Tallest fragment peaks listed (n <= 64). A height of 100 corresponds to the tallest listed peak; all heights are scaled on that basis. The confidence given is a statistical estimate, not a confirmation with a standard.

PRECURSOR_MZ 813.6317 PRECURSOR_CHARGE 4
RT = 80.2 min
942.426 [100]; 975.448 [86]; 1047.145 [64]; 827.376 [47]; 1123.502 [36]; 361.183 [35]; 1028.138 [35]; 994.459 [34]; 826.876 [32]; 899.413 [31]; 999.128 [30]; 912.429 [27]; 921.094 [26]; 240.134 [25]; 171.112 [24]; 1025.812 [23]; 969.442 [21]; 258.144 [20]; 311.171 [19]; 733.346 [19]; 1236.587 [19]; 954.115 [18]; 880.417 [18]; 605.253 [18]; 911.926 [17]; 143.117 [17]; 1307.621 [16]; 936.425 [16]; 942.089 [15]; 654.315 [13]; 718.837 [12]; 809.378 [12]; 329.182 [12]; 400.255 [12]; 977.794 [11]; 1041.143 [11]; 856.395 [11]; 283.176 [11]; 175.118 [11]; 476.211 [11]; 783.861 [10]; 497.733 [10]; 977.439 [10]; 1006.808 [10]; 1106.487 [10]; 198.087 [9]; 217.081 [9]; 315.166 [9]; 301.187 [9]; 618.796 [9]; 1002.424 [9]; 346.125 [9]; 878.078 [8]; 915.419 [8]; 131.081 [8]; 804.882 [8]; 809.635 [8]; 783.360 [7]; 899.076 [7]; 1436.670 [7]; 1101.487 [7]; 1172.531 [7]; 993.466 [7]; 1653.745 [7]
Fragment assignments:
143.117: a2+
171.112: b2+
175.118: y1+
217.081: internal SE
240.134: b3-H2O+
258.144: b3+
301.187: a4+
311.171: b4-H2O+
315.166: internal GSAV
329.182: b4+
346.125: internal SEE
361.183: y3+
476.211: y4+
497.733: y8++
605.253: y5+
618.796: y10++
654.315: y11++
718.837: y12++
733.346: y6+
783.360: y13++
783.861: y13++ isotope
809.378: parent-NH3++++
809.635: parent-NH3++++ isotope
826.876: y14++
827.376: y14++ isotope
880.417: y7+
899.076: y23+++
899.413: b17-H2O++
911.926: y16++
912.429: y16++ isotope
942.089: y24+++
969.442: y17++
977.439: y8-NH3+
994.459: y8+
1123.502: y9+
1236.587: y10+
1307.621: y11+
1436.670: y12+
Proposed peptides:
1. LGSAVEERPDM(+15.99)IDGISEEALENFKEDGER	secure, 99%
Modifications: oxidation on M11
Molecular formula: C135H215N37O54S
Theoretical neutral mass: 3250.4936 Da
Explained intensity: 55%
Bonds covered: 20 of 28
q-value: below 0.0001
Species: Pisum sativum
Order taken from the database: L1-G2, E7-I12, G14-I15, G27-E28

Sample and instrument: The sample was taken from Lathyrus oleraceus. enzyme=trypsin. Source instrument: Orbitrap Eclipse.